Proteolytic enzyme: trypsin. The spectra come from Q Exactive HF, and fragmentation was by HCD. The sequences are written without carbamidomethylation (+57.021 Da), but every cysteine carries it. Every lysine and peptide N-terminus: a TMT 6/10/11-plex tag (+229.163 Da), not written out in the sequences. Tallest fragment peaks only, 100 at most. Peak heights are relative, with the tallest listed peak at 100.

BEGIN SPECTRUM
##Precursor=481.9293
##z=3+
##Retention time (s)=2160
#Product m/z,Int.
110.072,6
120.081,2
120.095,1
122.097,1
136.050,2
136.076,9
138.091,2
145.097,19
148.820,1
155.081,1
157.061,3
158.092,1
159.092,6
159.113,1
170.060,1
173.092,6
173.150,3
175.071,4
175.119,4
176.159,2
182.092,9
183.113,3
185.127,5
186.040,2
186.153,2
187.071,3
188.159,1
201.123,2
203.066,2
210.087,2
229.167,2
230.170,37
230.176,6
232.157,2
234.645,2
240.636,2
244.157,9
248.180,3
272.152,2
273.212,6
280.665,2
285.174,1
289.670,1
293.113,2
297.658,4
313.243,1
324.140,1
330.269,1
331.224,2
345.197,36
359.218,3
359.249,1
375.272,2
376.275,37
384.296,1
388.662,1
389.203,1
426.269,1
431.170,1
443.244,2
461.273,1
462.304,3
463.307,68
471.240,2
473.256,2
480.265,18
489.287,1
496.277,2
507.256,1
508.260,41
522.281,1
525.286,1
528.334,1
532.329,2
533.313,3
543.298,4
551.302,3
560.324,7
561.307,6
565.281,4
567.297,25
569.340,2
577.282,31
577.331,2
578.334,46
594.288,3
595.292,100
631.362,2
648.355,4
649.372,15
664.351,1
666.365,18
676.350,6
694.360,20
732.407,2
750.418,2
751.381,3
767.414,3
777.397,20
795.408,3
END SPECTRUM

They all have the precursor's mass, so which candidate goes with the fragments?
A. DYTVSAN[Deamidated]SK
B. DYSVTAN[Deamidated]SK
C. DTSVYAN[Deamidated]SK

The answer is B. Matched b and y ion counts: 9 for A, 12 for B and 8 for C.

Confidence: confident
What each peak is: imm. Y 136.076 | TA-CO internal 145.097 | TA-H2O internal 155.081 | TA internal 173.092 | N[Deamidated]S-CO internal 175.071 | VT-H2O internal 183.113 | AN[Deamidated] internal 187.071 | VT internal 201.123 | N[Deamidated]S internal 203.066 | tag ion 230.170 | y2^2 232.157 | y3-H2O^2 280.665 | y3^2 289.670 | b1 345.197 | y1-NH3 359.249 | y1 376.275 | y2 463.307 | a2 480.265 | b2 508.260 | y3-H2O 560.324 | y3-NH3 561.307 | a3 567.297 | b3-H2O 577.282 | y3 578.334 | b3 595.292 | y4-H2O 631.362 | y4 649.372 | a4 666.365 | b4-H2O 676.350 | b4 694.360 | y5-H2O 732.407 | y5 750.418 | a5 767.414 | b5-H2O 777.397 | b5 795.408